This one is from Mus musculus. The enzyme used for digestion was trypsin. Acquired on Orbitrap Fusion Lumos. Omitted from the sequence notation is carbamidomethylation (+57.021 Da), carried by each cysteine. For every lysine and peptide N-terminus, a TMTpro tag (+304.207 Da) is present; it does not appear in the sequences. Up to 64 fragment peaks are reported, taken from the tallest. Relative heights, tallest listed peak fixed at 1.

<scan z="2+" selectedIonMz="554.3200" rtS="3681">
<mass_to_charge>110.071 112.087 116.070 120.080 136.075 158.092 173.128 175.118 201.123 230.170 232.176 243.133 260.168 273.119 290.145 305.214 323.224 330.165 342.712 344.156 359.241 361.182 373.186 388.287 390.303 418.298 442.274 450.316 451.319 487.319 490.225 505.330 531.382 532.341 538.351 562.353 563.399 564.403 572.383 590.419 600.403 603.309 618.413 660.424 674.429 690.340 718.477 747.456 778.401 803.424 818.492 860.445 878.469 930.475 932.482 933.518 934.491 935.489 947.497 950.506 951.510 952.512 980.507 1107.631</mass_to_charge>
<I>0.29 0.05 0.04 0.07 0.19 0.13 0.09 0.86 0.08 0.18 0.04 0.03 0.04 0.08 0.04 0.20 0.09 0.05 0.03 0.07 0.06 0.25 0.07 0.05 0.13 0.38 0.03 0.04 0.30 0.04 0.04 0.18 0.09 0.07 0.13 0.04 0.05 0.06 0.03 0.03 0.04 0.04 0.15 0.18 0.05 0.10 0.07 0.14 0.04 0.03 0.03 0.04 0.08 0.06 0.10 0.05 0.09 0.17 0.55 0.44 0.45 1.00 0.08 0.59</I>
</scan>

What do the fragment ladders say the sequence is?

Precursor m/z = 554.3200, charge = 2+, neutral mass = 1106.625 Da.

In the y series, reading runs from the C-terminus and begins at water plus a proton (19.018):
y1 175.118: +156.100 = R
y2 290.145: +115.027 = D
y3 361.182: +71.037 = A
y4 490.225: +129.043 = E
y5 603.309: +113.084 = L/I
y6 690.340: +87.031 = S
Remaining mass between the last y ion and MH+: 417.29 = L/I with the terminal +304.21

b fragments, read from the N-terminus, starting with one proton (1.007):
b1 418.298: +417.291 = L/I with the terminal +304.21
b2 505.330: +87.032 = S
b3 618.413: +113.083 = L/I
b4 747.456: +129.043 = E
b5 818.492: +71.036 = A
b6 933.518: +115.026 = D
Last b ion to MH+ minus water: 156.10 = R

We match the spectrum to LSLEADR, calculated mass 1106.626 Da. Note that the steps do not separate L from I.

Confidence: 99%
Interpreted peaks:
immonium R-NH3	112.087
y1-NH3	158.092
y1	175.118
y2-NH3	273.119
y2	290.145
tag ion	305.214
internal SLE	330.165
y3-NH3	344.156
y3	361.182
a1	390.303
b1	418.298
b2-H2O	487.319
y4	490.225
b2	505.330
a3	590.419
b3-H2O	600.403
y5	603.309
b3	618.413
y6	690.340
b4	747.456
b5	818.492
b6	933.518
precursor	1107.631